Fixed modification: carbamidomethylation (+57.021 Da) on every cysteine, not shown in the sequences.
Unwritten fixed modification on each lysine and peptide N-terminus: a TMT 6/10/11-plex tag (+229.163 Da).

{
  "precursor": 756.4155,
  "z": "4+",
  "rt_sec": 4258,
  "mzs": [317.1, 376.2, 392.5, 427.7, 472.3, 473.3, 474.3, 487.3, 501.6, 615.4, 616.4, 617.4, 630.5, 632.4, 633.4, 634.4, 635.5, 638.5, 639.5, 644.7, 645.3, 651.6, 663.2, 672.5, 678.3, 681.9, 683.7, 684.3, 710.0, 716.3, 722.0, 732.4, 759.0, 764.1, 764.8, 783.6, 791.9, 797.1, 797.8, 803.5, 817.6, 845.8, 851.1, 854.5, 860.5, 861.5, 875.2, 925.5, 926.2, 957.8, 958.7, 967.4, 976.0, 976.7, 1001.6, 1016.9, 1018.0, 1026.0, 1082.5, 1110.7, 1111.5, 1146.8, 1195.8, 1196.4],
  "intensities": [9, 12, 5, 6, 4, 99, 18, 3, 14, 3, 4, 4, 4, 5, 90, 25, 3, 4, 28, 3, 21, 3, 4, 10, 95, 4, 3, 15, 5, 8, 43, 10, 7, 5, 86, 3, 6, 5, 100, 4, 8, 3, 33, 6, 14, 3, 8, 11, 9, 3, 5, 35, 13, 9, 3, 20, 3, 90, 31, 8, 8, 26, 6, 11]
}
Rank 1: LAALGGAAFFDVDRDTTVLGAVCPK
Confidence: confident
Next best: none close
PTMs: only the fixed ones
Elemental formula: C130[13C]8H222N32[15N]2O39S
Monoisotopic mass: 3021.6363 Da
Bond coverage: 15 of 24
Precursor neutral mass: 3021.633 Da
Peak labels:
  317.1 y3^2
  376.2 y1
  473.3 y2
  474.3 y2 iso1
  487.3 y7^2
  501.6 b9^2
  615.4 y3-H2O
  616.4 y3-NH3
  633.4 y3
  634.4 y3 iso1
  681.9 b12^2
  732.4 y4
  783.6 b7
  803.5 y5
  817.6 b14^2
  854.5 b8
  860.5 y6
  861.5 y6 iso1
  875.2 b15^2
  925.5 b16^2
  976.0 b17^2
  1001.6 b9
  1026.0 b18^2
  1082.5 b19^2
  1110.7 b20^2
  1195.8 b22^2

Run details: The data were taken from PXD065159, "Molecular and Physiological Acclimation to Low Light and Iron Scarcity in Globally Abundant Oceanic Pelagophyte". Sample from Pelagomonas calceolata. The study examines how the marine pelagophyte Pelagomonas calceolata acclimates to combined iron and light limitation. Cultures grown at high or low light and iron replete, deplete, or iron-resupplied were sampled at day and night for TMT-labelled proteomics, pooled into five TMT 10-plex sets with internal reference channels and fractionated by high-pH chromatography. Cell pellets lysed, proteins reduced, alkylated, trypsin digested, C18 desalted, TMT10plex labelled with pooled reference channels, five sets fractionated by high-pH C18 and analysed on an LTQ Orbitrap Velos. Conditions of this sample: strain: CCMP1756; material: cells; medium: Aquil synthetic seawater; mixed conditions: iron replete, deplete and resupply at high and low light, day and night, plus pooled reference; fraction: 9. enzyme=trypsin. The instrument in this experiment was LTQ Orbitrap Velos; ions were fragmented by CID. Fragment tolerance: 0.5 m/z.